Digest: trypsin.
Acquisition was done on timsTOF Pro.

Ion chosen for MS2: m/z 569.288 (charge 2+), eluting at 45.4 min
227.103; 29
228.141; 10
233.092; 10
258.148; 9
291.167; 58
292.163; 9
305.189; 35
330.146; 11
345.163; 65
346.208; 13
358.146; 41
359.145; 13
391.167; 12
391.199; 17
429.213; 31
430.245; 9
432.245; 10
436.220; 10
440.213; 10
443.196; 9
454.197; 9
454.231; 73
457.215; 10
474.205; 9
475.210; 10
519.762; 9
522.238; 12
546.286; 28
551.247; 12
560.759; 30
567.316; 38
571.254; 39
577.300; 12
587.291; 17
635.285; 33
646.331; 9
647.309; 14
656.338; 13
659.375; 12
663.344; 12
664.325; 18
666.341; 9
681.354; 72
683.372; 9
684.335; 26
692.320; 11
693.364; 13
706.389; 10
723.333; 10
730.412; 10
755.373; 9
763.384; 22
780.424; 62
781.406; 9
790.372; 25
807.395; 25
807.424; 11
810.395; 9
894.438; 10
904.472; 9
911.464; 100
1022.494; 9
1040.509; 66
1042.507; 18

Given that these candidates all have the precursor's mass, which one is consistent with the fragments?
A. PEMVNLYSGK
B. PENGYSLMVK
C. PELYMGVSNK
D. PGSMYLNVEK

The answer is A. Series b and y, matched ions: 12 for A, 3 for B, 4 for C and 1 for D.

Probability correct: 99%
Explained peaks: 227.103 b2; 291.167 y3; 330.146 a3; 345.163 internal MVN; 358.146 b3; 391.199 internal NLY; 436.220 y4-H2O; 454.231 y4; 457.215 b4; 474.205 internal EMVN; 567.316 y5; 571.254 b5; 663.344 y6-H2O; 664.325 y6-NH3; 681.354 y6; 684.335 b6; 780.424 y7; 894.438 y8-NH3; 911.464 y8; 1022.494 y9-H2O; 1040.509 y9